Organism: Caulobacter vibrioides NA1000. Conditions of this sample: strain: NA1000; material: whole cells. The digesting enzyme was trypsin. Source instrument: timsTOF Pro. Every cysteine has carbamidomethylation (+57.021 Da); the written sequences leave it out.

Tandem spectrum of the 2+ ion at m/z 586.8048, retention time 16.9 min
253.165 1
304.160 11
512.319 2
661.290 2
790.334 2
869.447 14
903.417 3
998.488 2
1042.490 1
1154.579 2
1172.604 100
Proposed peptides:
* IRIEGNADER, 0.99
PTMs: none | Matched intensity: 98% | Cleavages seen: 5 of 9 | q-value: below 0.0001 | Observed mass: 1171.595 Da
Matched peaks: 253.165 b2-NH3, 304.160 y2, 512.319 b4, 661.290 y6, 790.334 y7, 869.447 b8, 903.417 y8, 998.488 b9, 1042.490 y9-NH3, 1172.604 p